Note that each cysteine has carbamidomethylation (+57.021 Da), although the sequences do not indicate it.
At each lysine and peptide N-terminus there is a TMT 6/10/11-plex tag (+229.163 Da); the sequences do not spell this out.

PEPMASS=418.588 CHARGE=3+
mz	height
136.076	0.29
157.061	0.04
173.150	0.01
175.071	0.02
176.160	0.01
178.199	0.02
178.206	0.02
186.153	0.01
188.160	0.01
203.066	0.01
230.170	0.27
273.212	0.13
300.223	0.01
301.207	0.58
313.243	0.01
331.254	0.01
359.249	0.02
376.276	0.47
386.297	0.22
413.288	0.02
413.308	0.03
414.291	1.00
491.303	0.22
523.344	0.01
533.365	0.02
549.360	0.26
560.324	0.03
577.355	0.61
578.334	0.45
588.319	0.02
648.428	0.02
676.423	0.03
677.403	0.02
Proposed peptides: {"ALYVSDK": "99%"}
Modified residues: only the fixed ones
Molecular formula: C52[13C]8H98N10[15N]2O16
Matched intensity: 95%
Bond coverage: 6 of 6
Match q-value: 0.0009
From protein: Cytosolic 10-formyltetrahydrofolate dehydrogenase (Aldh1l1, Q8R0Y6)
Precursor neutral mass: 1252.742 Da
Stretches of unproven order: none
Ions assigned: 414.29 = b2, 577.36 = b3, 301.21 = b1, 376.28 = y1, 578.33 = y3, 136.08 = Y immonium, 230.17 = intact tag, 549.36 = a3, 491.30 = y2, 386.30 = a2, 273.21 = a1, 676.42 = b4, 560.32 = y3-H2O, 677.40 = y4, 648.43 = a4, 175.07 = internal-SD-CO, 359.25 = y1-NH3, 203.07 = internal-SD

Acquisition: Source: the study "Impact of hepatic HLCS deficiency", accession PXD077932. The material is from Mus musculus. Recorded for this sample: run type: fraction series; material: liver; genotype: Hlcs floxed; time: 24 h fasted; tmt mix: eGFP-injected control and iCre-injected Hlcs liver knockout; fraction: 7. Proteins were proteolysed with trypsin. Instrument: Orbitrap Fusion Lumos, HCD.